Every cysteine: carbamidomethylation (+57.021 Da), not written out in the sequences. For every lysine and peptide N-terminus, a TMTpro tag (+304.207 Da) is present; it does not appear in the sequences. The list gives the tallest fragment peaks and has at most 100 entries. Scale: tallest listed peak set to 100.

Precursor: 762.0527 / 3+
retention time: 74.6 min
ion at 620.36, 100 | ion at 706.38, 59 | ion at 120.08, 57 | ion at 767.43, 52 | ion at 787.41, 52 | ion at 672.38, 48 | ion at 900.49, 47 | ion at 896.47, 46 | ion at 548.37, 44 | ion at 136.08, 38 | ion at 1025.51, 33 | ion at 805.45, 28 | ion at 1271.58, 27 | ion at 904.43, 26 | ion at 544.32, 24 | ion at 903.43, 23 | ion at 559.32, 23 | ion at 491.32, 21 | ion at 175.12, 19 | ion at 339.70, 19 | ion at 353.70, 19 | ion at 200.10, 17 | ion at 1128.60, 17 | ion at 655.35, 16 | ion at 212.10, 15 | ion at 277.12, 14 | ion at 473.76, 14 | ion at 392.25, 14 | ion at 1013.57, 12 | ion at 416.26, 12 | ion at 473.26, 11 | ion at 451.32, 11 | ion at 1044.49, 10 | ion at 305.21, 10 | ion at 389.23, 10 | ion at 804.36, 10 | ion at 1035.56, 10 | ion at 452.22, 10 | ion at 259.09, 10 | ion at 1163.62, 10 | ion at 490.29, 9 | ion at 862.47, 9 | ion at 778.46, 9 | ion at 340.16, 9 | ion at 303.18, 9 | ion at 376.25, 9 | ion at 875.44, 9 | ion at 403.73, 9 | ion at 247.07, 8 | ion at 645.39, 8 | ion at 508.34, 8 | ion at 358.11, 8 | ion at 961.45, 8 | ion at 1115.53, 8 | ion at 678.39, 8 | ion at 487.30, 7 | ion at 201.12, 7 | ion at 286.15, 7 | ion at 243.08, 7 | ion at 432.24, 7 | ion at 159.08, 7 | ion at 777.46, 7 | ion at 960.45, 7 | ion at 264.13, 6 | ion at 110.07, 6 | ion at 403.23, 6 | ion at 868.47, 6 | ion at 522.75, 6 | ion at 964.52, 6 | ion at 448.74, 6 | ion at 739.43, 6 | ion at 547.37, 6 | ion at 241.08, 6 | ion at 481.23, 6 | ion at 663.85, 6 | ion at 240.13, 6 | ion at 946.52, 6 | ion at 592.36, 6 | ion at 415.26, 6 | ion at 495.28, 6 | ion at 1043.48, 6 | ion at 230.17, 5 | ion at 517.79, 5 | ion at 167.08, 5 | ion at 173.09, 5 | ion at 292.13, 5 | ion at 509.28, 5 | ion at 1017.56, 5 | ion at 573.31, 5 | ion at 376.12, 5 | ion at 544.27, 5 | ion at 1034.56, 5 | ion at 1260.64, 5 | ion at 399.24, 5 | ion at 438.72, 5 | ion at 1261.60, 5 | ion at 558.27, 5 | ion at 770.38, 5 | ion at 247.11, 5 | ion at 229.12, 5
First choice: SVEFEEMDILDQGALQR
Match confidence: 0.99
Elemental formula: C92[13C]7H159N23[15N]2O34S
Precursor mass error: -0.6 ppm
Matched intensity: 50%
Organism: Homo sapiens
Precursor neutral mass: 2283.136 Da
Assigned peaks:
ion	m/z
immonium F	120.08
y1	175.12
internal-VE-CO	201.12
internal-VE	229.12
internal-EE-H2O	241.08
internal-MD	247.07
internal-EE	259.09
internal-EF	277.12
y2-NH3	286.15
y2	303.18
whole tag	305.21
internal-EMD-H2O	358.11
internal-EMD	376.12
b1	392.25
y3-NH3	399.24
y3	416.26
y4	487.30
b2	491.32
y5	544.32
a3	592.36
b3	620.36
y6-NH3	655.35
y6	672.38
a4	739.43
b4	767.43
y7-NH3	770.38
y7	787.41
b5	896.47
y8	900.49
y9	1013.57
b6	1025.51
y10	1128.60
b8	1271.58

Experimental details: Taxon: Homo sapiens. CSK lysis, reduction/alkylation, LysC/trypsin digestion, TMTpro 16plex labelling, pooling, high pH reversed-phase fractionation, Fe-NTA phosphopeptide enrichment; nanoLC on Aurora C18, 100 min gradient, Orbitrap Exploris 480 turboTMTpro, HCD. Conditions of this sample: strain: HEC-50B; material: cells; time: 12 days culture; extract: phosphopeptides (Fe-NTA enrichment); mixed conditions: wild type and MAPK14 knockout, 2D monolayer and 3D spheroid; fraction: 2. The protein sample was treated with trypsin for digestion. How were the spectra acquired? On Orbitrap Exploris 480, using HCD.